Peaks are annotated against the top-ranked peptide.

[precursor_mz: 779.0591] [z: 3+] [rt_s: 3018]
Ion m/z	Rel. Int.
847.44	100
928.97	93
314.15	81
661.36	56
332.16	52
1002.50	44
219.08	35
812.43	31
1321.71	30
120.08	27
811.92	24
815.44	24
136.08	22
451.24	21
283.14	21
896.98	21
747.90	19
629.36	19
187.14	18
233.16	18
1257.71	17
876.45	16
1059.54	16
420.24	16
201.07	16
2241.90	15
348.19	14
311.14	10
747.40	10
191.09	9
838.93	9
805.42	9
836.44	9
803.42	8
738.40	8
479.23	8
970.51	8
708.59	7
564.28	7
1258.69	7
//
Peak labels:
y_4	420.24
y_8	836.44
y_12	1321.71
y_12²⁺	661.36
y_14²⁺ +AT	747.40
y_15²⁺ +E	811.92
y_16²⁺ +A	847.44
y_17²⁺ +Y	928.97
y_18²⁺ +F	1002.50
b_2 +MS	219.08
b_3 +L	332.16
b_4 +F	479.23
y_12-CH4SO	1257.71
y_12-CH4SO²⁺	629.36
y_14-H2O²⁺	738.40
y_16-CH4SO²⁺	815.44
y_16-NH3²⁺	838.93
y_17-CH4SO²⁺	896.98
y_18-CH4SO²⁺	970.51
b_2-H2O	201.07
b_3-H2O	314.15
a_2	191.09
a_4	451.24
int. FY-CO	283.14
int. FY	311.14
int. SLF	348.19
immonium F	120.08
immonium Y	136.08
y_15²⁺ 13C	812.43
Candidate: MSLFYAEATPM(ox)LKTLSDATTK
Probability correct: 0.90
Next best: none
Modified residues: oxidation on M11; Elemental formula: C103H167N23O34S2; Theoretical neutral mass: 2334.1487 Da; Error: +2.9 ppm; Matched intensity: 85%; Bonds covered: 9 of 20; From protein: CYFIP-related Rac1 interactor B (CYRIB, Q9NUQ9); Protein positions: 187-207; Neutral mass: 2334.155 Da

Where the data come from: Material from Homo sapiens was analysed. Proteolysis: trypsin. Fragment ions were generated by HCD.